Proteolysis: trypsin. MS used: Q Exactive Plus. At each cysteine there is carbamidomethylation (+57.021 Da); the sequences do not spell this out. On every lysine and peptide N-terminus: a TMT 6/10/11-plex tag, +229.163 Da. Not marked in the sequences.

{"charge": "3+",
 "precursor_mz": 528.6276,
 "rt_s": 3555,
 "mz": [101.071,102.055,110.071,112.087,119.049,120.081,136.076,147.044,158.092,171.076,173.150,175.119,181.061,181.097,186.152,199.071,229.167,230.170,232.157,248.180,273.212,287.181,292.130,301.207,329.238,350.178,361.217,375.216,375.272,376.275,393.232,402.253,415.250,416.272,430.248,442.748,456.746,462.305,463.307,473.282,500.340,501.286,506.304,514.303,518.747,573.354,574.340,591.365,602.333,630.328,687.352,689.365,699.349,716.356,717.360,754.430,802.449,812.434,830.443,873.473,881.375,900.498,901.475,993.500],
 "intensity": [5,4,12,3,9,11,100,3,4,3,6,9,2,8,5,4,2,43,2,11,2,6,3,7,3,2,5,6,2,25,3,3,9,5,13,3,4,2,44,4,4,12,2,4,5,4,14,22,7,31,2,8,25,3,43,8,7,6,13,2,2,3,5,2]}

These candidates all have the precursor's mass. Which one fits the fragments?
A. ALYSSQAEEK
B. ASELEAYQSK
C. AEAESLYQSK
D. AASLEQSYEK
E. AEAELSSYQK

C.

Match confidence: very strong, 99%
Fragment matches: 101.071 is immonium Q, 102.055 is immonium E, 136.076 is immonium Y, 230.170 is intact tag, 232.157 is y2++, 273.212 is a1, 287.181 is y3-H2O++, 292.130 is int YQ, 301.207 is b1, 376.275 is y1, 402.253 is a2, 430.248 is b2, 463.307 is y2, 501.286 is b3, 573.354 is y3-H2O, 574.340 is y3-NH3, 591.365 is y3, 602.333 is a4, 630.328 is b4, 689.365 is a5, 699.349 is b5-H2O, 717.360 is b5, 754.430 is y4, 802.449 is a6, 812.434 is b6-H2O, 830.443 is b6, 993.500 is b7